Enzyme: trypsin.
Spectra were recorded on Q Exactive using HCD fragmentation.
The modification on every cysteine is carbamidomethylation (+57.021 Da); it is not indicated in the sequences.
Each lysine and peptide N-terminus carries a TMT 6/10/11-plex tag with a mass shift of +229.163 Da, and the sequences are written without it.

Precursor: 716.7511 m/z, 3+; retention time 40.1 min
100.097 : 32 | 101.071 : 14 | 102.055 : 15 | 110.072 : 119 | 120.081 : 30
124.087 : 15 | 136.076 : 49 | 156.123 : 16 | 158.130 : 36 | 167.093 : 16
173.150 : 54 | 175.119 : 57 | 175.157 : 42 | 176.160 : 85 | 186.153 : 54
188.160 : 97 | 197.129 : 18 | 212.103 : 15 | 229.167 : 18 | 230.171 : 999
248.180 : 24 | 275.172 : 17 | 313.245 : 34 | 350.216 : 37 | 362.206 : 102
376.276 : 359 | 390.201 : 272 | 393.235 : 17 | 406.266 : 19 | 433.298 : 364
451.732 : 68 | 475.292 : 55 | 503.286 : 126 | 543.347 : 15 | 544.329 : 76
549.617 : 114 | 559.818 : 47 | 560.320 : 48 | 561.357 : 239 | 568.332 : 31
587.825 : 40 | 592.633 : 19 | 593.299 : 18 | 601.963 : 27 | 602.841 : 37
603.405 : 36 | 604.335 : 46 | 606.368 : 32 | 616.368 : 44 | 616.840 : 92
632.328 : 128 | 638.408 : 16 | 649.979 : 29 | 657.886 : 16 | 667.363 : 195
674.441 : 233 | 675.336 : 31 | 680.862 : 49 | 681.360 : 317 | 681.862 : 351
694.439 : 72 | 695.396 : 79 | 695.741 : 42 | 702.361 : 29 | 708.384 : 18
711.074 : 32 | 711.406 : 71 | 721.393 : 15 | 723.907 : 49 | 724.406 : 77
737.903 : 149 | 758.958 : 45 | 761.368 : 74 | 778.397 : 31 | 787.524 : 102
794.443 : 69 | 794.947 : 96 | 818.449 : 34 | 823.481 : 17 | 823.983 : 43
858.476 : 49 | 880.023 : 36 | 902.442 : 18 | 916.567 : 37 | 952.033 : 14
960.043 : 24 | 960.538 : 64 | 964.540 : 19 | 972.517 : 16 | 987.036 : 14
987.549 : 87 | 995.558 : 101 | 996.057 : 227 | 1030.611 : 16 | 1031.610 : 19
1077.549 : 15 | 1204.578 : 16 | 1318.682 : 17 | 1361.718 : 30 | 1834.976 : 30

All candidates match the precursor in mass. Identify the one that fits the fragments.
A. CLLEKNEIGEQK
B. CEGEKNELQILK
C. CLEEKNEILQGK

C

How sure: 99%
Fragment matches: 376.28 -> y1; 433.30 -> y2; 561.36 -> y3; 674.44 -> y4; 787.52 -> y5; 916.57 -> y6; 1030.61 -> y7; 694.44 -> y8^2; 758.96 -> y9^2; 823.48 -> y10^2; 880.02 -> y11^2; 390.20 -> b1; 503.29 -> b2; 632.33 -> b3; 761.37 -> b4; 559.82 -> b5^2; 616.84 -> b6^2; 1361.72 -> b7; 681.36 -> b7^2; 737.90 -> b8^2; 794.44 -> b9^2; 858.48 -> b10^2; 543.35 -> y3-H2O; 544.33 -> y3-NH3; 362.21 -> a1; 475.29 -> a2; 604.34 -> a3; 711.07 -> precursor-NH3^3; 101.07 -> Imm-Q; 102.06 -> Imm-E; 230.17 -> intact tag; 560.32 -> b5^2+i; 681.86 -> b7^2+i; 711.41 -> precursor-NH3^3+i; 794.95 -> b9^2+i; 1031.61 -> y7+i